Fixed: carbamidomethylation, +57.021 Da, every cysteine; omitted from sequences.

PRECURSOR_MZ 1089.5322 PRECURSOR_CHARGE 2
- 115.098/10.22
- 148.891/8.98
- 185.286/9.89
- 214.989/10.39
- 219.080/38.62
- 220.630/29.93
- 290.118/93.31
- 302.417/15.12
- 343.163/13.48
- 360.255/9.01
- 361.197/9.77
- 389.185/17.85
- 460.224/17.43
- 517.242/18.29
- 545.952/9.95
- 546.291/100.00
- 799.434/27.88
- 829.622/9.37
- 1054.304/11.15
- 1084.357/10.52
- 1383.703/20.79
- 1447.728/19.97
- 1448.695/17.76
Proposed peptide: SMAVAGVDPAIM(+15.99)GYGPVPSTNK
P(correct): 0.90
Next best: none in contention
Monoisotopic mass: 2177.0497 Da | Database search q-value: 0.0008 | Measured neutral mass: 2177.050 Da | Residues the ladder does not order: S1-M2, V7-D8, P9-Y14, G15-V17, P18-K22
Fragment ions:
219.080  b2
290.118  b3
343.163  int AGVD
389.185  b4
460.224  b5
517.242  b6
546.291  y5
799.434  y8
1447.728  y14

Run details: Protease used: trypsin. What were the spectra measured on? Orbitrap Fusion. Multiply charged fragments may be listed at their singly charged m/z, since the data were charge-deconvoluted.